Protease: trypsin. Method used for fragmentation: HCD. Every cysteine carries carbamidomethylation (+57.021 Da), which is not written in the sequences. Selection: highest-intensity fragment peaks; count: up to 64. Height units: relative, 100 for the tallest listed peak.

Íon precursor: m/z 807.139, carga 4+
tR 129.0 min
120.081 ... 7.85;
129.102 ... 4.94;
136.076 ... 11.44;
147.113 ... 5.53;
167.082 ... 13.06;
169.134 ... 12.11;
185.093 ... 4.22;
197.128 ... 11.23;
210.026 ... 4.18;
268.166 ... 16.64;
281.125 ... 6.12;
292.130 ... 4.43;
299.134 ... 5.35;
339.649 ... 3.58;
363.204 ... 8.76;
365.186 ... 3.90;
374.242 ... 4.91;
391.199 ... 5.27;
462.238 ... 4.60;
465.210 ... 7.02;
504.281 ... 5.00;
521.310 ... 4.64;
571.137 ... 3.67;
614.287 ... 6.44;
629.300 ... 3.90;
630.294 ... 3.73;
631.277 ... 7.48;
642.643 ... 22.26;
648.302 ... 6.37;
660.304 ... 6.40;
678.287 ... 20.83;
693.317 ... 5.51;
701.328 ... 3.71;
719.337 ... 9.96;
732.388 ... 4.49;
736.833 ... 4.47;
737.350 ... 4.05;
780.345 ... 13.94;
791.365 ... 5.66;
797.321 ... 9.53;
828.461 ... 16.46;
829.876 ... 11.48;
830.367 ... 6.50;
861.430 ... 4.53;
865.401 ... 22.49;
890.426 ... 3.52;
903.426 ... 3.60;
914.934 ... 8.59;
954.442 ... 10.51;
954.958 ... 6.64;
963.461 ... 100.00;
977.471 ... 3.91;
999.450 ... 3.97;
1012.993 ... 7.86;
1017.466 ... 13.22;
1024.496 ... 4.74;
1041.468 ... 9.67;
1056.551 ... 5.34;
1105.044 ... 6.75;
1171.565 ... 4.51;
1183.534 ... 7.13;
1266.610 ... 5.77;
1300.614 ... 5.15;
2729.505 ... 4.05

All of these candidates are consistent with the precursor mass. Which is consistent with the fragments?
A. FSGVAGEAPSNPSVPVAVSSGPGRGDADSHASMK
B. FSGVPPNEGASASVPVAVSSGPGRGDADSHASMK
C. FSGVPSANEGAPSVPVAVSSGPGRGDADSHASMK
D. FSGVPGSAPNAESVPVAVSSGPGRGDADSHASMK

FSGVAGEAPSNPSVPVAVSSGPGRGDADSHASMK, option A. Count of matched b and y ions: 22 for A, 16 for B, 18 for C and 16 for D.

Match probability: 99%
Peak identities: 120.081 -> imm(F); 129.102 -> y1-H2O; 147.113 -> y1; 167.082 -> int(PS-H2O); 169.134 -> int(VP-CO); 185.093 -> int(PS); 197.128 -> int(VP); 268.166 -> int(PVA); 281.125 -> int(PSN-H2O); 292.130 -> b3; 299.134 -> int(PSN); 363.204 -> a4; 365.186 -> y3; 391.199 -> b4; 462.238 -> b5; 630.294 -> b7-H2O; 642.643 -> y20^3+; 648.302 -> b7; 660.304 -> y6; 693.317 -> y14^2+; 701.328 -> b8-H2O; 719.337 -> b8; 736.833 -> y15^2+; 780.345 -> y16^2+; 829.876 -> y17^2+; 865.401 -> y18^2+; 903.426 -> b10; 914.934 -> y19^2+; 954.442 -> b31^3+; 954.958 -> y20-NH3^2+; 963.461 -> y20^2+; 999.450 -> b11-H2O; 1012.993 -> y21^2+; 1017.466 -> b11; 1105.044 -> y23^2+; 1183.534 -> b13-H2O; 1300.614 -> b14